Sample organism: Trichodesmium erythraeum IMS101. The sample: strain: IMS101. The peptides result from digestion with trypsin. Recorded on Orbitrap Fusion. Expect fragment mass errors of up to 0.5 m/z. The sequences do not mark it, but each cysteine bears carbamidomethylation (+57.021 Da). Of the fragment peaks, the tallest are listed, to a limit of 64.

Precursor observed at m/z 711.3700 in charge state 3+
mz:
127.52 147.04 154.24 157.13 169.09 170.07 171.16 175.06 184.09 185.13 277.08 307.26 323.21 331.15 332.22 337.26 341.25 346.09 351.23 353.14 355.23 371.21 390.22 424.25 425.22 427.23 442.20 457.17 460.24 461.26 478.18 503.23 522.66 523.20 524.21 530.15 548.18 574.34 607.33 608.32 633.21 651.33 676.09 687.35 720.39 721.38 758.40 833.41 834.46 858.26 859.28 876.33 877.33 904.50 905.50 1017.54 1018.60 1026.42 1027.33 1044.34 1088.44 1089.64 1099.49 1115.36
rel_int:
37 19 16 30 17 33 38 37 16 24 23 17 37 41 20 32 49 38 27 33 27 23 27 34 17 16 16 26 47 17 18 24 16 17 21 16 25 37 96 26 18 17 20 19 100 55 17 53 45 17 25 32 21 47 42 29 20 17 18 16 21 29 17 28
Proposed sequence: AMDDDINTPAALAILFELAK
Reliability: 0.99
Modified residues: none | Elemental formula: C95H154N22O31S | Calculated mass: 2131.0871 Da | Observed mass: 2131.088 Da
Fragment matches:
147.04	y1
175.06	a2
331.15	y3
442.20	y4-H2O
460.24	y4
461.26	y4 isotope
523.20	b10++
530.15	b5-H2O
548.18	b5
607.33	y5
608.32	y5 isotope
633.21	a6
720.39	y6
721.38	y6 isotope
833.41	y7
858.26	b8-H2O
859.28	b8-NH3
876.33	b8
877.33	b8 isotope
904.50	y8
1017.54	y9
1018.60	y9 isotope
1026.42	b10-H2O
1044.34	b10
1115.36	b11